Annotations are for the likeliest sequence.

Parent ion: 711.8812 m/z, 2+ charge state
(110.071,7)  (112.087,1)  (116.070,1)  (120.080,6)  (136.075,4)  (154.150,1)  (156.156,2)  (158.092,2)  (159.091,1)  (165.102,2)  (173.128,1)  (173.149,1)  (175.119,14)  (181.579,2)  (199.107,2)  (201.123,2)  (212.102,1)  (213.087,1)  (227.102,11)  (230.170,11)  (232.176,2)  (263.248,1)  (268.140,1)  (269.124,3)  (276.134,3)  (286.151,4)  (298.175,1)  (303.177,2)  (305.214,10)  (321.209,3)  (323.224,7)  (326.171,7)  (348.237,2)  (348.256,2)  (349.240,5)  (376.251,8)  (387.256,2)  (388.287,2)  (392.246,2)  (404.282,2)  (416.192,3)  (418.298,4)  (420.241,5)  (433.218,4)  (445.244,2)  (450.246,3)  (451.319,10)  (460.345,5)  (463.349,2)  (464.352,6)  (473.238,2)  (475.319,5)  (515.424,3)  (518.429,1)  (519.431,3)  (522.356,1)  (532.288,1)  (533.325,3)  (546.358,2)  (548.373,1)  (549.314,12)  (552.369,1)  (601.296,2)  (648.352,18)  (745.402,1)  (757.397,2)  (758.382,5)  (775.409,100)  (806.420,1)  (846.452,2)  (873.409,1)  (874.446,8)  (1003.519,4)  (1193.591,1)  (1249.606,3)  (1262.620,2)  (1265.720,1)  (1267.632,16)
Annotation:
775.409 y6
648.352 b3
175.119 y1
549.314 y4
227.102 int(PE)
305.214 tag ion
874.446 b5
326.171 int(LDP)
120.080 immonium F
420.241 b1
758.382 y6-NH3
1003.519 y8
286.151 y2-NH3
433.218 y3-NH3
276.134 int(FQ)
450.246 y3
533.325 b2
158.092 y1-NH3
303.177 y2
199.107 int(PE-CO)
392.246 a1
846.452 a5
473.238 int(PEVF)
601.296 int(PEVFQ)
757.397 y6-H2O
532.288 y4-NH3
745.402 b4
873.409 y7-NH3
213.087 int(DP)
112.087 immonium R-NH3
Assignment: (+304.21)-DLDPEVFQR
How sure: 99%
Modified residues: a TMTpro tag on the N-terminus
Formula: C57[13C]7H100N14[15N]2O20
Error: +0.2 ppm
Bond coverage: 8 of 8
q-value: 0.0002

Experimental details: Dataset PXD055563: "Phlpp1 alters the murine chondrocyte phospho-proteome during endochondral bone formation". Sample source (organism): Mus musculus. Experimental condition: material: chondrocytes; extract: total protein (unenriched); fraction: 05. Proteins were subjected to digestion with trypsin. Acquired on Orbitrap Fusion Lumos.